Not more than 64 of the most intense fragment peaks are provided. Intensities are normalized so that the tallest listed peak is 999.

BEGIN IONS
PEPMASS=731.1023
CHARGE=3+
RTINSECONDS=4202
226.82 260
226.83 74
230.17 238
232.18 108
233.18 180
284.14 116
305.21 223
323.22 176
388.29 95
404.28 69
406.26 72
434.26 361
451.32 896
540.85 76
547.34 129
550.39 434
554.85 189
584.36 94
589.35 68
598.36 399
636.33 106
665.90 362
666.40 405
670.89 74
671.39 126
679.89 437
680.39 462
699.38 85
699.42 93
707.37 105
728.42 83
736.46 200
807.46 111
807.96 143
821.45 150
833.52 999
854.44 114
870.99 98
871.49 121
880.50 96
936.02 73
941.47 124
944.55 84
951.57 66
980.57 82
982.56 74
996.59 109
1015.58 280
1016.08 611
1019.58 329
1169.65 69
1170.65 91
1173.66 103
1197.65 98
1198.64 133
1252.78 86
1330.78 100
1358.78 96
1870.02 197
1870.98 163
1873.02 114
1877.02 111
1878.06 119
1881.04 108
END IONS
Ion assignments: 451.32 (y1 +K(+304.21)), 550.39 (y2 +V), 736.46 (y3 +W), 833.52 (y4 +P), 996.59 (y5 +Y), 434.26 (b1 +(+304.21)-E), 547.34 (b2 +L), 554.85 (b4(2+) +K(+304.21)E), 598.36 (b5(2+) +S), 1358.78 (b6 +Y), 679.89 (b6(2+)), 728.42 (b7(2+) +P), 821.45 (b8(2+) +W), 870.99 (b9(2+) +V), 589.35 (b5-H2O(2+)), 670.89 (b6-H2O(2+)), 671.39 (b6-NH3(2+)), 406.26 (a1), 1330.78 (a6), 284.14 (int PW), 305.21 (whole tag), 680.39 (b6(2+) iso1), 871.49 (b9(2+) iso1)
Putative peptide: (+304.21)-ELK(+304.21)ESYPWVK(+304.21) (0.99)
Modifications: a TMTpro tag on the N-terminus, a TMTpro tag on K3 and a TMTpro tag on K10
Molecular formula: C85[13C]21H166N16[15N]6O26
Intensity explained: 49%
Backbone bonds with an ion: 8 of 9
Observed mass: 2190.285 Da
Residues the ladder does not order: K3-E4

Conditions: The proteins underwent trypsin digestion. The mass spectrometer was Orbitrap Fusion Lumos.